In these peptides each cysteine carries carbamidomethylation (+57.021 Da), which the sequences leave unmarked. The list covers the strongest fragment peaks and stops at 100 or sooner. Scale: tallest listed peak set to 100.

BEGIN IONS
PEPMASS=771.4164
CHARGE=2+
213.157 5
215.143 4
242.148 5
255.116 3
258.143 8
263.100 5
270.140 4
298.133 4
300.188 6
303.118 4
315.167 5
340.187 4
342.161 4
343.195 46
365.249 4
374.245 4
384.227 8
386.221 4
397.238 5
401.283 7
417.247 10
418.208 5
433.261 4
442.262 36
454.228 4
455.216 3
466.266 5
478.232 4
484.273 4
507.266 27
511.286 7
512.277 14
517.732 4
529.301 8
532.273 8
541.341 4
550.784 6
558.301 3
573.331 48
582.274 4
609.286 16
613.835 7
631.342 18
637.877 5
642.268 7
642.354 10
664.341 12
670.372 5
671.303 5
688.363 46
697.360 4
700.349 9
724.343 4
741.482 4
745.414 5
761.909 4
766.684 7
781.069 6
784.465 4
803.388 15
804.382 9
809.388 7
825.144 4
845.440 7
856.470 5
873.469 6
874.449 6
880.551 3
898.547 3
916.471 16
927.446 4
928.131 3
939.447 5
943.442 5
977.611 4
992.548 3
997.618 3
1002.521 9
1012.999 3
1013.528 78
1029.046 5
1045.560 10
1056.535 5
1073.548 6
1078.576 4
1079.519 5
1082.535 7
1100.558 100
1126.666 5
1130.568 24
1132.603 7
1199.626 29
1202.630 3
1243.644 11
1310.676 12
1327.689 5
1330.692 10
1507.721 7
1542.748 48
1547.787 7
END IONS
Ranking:
  TLQVSPLDN[Deamidated]GDLIR 90%
Elemental formula: C66H112N18O24; Theoretical neutral mass: 1540.8097 Da; Protein: Tyrosine-protein phosphatase non-receptor type 6 (PTPN6, P29350); Location: 394-407; Species: Homo sapiens; Measured neutral mass: 1540.818 Da
Ions assigned:
| m/z | ion |
|---|---|
| 215.143 | b2 |
| 242.148 | internal LQ |
| 315.167 | internal QVS |
| 343.195 | b3 |
| 401.283 | y3 |
| 442.262 | b4 |
| 507.266 | y9(2+) |
| 511.286 | b5-18 |
| 512.277 | b5-17 |
| 529.301 | b5 |
| 550.784 | y10(2+) |
| 573.331 | y5 |
| 664.341 | y12(2+) |
| 688.363 | y6 |
| 803.388 | y7 |
| 916.471 | y8 |
| 1013.528 | y9 |
| 1082.535 | y10-18 |
| 1100.558 | y10 |
| 1199.626 | y11 |
| 1310.676 | y12-17 |
| 1327.689 | y12 |

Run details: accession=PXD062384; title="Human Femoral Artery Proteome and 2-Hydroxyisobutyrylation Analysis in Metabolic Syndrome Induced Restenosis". The material is from Homo sapiens. Proteolytic enzyme: trypsin. Mass spectrometer: timsTOF Pro. Fragment peaks have been charge-reduced to 1+ wherever their charge could be determined.